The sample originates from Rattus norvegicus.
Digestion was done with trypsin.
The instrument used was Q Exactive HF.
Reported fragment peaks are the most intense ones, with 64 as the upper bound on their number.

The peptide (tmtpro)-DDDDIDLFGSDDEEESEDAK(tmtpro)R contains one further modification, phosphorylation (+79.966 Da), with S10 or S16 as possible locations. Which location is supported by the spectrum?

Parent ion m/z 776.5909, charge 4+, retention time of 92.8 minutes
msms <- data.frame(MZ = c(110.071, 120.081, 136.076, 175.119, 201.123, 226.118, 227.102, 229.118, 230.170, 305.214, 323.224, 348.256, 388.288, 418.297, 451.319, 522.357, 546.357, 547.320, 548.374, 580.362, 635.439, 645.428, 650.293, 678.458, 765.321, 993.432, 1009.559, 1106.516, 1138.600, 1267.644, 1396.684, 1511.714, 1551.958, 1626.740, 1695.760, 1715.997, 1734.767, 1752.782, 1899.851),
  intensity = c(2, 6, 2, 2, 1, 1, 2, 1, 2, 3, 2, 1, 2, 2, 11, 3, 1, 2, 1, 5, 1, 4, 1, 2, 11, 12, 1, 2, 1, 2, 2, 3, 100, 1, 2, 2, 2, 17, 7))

When tested against y8 at 1267.644, y9 at 1396.684 and y10 at 1511.714, the placement at S10 holds and the placement at S16 does not. The site is S10: (tmtpro)-DDDDIDLFGS(ph)DDEEESEDAK(tmtpro)R.

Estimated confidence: secure
Identified fragments: y13-H3PO4 (1752.78) | b6 (993.43) | b4 (765.32) | y14-H3PO4 (1899.85) | imm F (120.08) | y10 (1511.71) | tag ion (305.21) | y12-H3PO4 (1695.76) | y9 (1396.68) | y8 (1267.64) | b7 (1106.52) | y1 (175.12) | y3 (678.46) | y7 (1138.60) | y11 (1626.74) | b3 (650.29) | y6 (1009.56)